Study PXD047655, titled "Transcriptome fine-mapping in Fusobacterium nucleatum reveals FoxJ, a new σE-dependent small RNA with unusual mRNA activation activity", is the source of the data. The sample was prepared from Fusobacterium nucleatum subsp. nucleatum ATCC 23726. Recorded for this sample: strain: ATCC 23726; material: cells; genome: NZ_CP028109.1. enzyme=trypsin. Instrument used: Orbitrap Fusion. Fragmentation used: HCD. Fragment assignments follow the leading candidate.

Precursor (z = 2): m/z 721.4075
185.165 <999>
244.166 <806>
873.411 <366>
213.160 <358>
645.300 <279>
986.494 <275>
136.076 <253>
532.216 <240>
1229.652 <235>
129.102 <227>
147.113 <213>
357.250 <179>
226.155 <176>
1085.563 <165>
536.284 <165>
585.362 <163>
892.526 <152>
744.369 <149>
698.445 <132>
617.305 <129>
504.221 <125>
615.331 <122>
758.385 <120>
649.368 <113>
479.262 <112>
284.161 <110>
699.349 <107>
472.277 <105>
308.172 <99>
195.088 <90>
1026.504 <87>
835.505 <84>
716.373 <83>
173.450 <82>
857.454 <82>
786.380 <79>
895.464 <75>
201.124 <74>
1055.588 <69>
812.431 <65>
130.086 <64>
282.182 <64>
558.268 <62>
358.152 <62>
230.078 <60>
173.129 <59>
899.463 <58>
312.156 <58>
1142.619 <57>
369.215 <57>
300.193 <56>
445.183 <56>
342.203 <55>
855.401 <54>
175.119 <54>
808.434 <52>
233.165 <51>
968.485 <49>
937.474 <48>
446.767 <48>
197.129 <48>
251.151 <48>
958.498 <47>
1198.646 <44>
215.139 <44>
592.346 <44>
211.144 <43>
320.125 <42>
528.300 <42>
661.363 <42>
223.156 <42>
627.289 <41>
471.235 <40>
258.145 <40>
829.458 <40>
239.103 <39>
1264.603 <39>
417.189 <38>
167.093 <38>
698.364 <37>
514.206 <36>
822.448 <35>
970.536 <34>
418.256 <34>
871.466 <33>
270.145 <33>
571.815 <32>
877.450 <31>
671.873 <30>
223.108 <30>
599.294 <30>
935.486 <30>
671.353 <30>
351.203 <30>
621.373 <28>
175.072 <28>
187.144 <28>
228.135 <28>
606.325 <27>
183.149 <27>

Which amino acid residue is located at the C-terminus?
That is lysine (K).

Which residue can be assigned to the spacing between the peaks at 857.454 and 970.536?
They sit 113.082 apart, and that matches leucine or isoleucine (L/I) (residue mass 113.084).

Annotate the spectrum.
- 147.113: y(1) +K
- 244.166: y(2) +P
- 357.250: y(3) +L
- 472.277: y(4) +D
- 585.362: y(5) +I
- 698.445: y(6) +I
- 835.505: y(7) +H
- 418.256: y(7)^2
- 892.526: y(8) +G
- 446.767: y(8)^2
- 1055.588: y(9) +Y
- 528.300: y(9)^2
- 1142.619: y(10) +S
- 571.815: y(10)^2
- 1229.652: y(11) +S
- 615.331: y(11)^2
- 671.873: y(12)^2 +I
- 213.160: b(2) +VI
- 300.193: b(3) +S
- 744.369: b(7)
- 857.454: b(8) +I
- 970.536: b(9) +I
- 1085.563: b(10) +D
- 1198.646: b(11) +L
- 129.102: y(1)-18
- 130.086: y(1)-17
- 226.155: y(2)-18
- 606.325: y(11)-18^2
- 282.182: b(3)-18
- 369.215: b(4)-18
- 185.165: a(2)
- 716.373: a(7)
- 829.458: a(8)
- 167.093: int GH-28
- 173.129: int IS-28
- 175.072: int SS
- 183.149: int LP-28
- 195.088: int GH
- 201.124: int IS
- 211.144: int LP
- 223.156: int HI-28
- 251.151: int HI
- 308.172: int GHI
- 342.203: int IID
- 358.152: int YGH
- 445.183: int SYGH
- 471.235: int YGHI
- 479.262: int HIID
- 136.076: imm(Y)

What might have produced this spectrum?
VISSYGHIIDLPK (prob. 99%)